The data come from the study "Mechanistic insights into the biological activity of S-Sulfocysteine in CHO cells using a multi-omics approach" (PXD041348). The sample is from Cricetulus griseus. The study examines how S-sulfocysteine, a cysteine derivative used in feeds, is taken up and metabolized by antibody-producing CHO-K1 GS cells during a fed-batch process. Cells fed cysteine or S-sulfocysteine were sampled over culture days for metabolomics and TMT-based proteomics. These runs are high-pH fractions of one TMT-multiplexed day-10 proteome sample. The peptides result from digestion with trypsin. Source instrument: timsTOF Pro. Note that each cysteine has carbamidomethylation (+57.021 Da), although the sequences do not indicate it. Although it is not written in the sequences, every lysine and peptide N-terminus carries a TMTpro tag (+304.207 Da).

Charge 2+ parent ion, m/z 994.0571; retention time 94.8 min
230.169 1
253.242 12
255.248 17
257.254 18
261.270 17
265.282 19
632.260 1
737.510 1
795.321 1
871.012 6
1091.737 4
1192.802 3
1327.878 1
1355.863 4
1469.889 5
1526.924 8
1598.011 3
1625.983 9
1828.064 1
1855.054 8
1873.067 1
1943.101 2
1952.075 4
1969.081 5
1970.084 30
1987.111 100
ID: KLAAVTYNGVDNN
Confidence in the match: high, 99%
PTMs: only the fixed ones; Molecular formula: C75[13C]14H145N19[15N]4O27; Precursor mass error: -1.8 ppm; Bond coverage: 9 of 12; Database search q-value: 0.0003; Residues whose order the peaks leave open: L2-V5
Peak identities:
230.169 1 ?
253.242 12 ?
255.248 17 ?
257.254 18 ?
261.270 17 ?
265.282 19 ?
632.260 1 y6
737.510 1 b1
795.321 1 y7
871.012 6 b11^2
1091.737 4 b5
1192.802 3 b6
1327.878 1 ?
1355.863 4 b7
1469.889 5 b8
1526.924 8 b9
1598.011 3 ?
1625.983 9 b10
1828.064 1 ?
1855.054 8 b12
1873.067 1 ?
1943.101 2 ?
1952.075 4 ?
1969.081 5 ?
1970.084 30 ?
1987.111 100 p